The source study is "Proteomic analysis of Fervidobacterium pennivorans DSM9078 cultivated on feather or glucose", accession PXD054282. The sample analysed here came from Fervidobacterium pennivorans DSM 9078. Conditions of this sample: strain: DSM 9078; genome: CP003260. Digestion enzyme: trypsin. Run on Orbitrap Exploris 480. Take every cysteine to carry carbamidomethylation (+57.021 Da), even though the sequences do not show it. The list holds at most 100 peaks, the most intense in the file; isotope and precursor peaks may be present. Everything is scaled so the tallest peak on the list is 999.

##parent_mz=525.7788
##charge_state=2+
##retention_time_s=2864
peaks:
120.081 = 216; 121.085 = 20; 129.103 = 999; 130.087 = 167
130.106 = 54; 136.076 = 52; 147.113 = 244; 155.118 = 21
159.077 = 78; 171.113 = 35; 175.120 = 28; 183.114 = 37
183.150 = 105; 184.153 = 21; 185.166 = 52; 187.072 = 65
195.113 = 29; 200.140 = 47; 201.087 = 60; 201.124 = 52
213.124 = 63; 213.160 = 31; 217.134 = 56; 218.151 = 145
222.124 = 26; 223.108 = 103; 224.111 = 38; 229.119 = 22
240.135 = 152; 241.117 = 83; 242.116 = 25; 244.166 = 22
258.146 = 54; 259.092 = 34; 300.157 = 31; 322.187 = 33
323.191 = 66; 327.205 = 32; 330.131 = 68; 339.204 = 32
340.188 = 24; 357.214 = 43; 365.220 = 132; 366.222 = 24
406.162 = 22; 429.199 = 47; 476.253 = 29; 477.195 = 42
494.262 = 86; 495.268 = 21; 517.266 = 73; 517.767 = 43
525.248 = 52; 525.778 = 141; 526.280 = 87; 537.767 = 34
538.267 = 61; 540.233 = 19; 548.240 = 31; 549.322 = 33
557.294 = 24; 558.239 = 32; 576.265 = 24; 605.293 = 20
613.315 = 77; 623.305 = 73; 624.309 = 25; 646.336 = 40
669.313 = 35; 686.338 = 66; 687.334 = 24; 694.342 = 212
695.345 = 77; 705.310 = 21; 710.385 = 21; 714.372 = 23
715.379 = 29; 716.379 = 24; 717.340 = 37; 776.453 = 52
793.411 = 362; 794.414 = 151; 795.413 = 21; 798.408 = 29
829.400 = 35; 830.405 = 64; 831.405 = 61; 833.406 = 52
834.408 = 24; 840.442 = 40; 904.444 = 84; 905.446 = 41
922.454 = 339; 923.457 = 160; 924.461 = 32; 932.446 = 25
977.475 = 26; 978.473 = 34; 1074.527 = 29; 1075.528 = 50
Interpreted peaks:
* 120.081 = F immonium
* 121.085 = F immonium isotope
* 129.103 = y1-H2O
* 130.087 = y1-NH3
* 130.106 = y1-H2O isotope
* 147.113 = y1
* 171.113 = internal VA
* 200.140 = y2-H2O
* 201.087 = internal AE
* 201.124 = y2-NH3
* 218.151 = y2
* 229.119 = internal EV
* 240.135 = b2-H2O
* 241.117 = b2-NH3
* 258.146 = b2
* 259.092 = internal EE
* 300.157 = internal EVA
* 330.131 = internal AEE
* 339.204 = b3-H2O
* 340.188 = b3-NH3
* 357.214 = b3
* 365.220 = y3
* 366.222 = y3 isotope
* 406.162 = internal EEF
* 429.199 = internal EVAE
* 476.253 = y4-H2O
* 494.262 = y4
* 495.268 = y4 isotope
* 517.266 = precursor-NH3^2+
* 517.767 = precursor-NH3^2+ isotope
* 525.778 = precursor^2+
* 526.280 = precursor^2+ isotope
* 557.294 = b5
* 605.293 = y5-H2O
* 623.305 = y5
* 624.309 = y5 isotope
* 669.313 = b6-NH3
* 686.338 = b6
* 694.342 = y6
* 695.345 = y6 isotope
* 793.411 = y7
* 794.414 = y7 isotope
* 795.413 = y7 2nd isotope
* 833.406 = b7
* 834.408 = b7 isotope
* 904.444 = b8
* 905.446 = b8 isotope
* 922.454 = y8
* 923.457 = y8 isotope
* 924.461 = y8 2nd isotope
Peptide call: KEVAEEFAK - 0.99
Formula: C47H75N11O16 | Precursor mass error: +3.5 ppm | Cleavages seen: 8 of 8 | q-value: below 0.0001 | Organism: Fervidobacterium pennivorans | Observed mass: 1049.543 Da | Residues the ladder does not order: none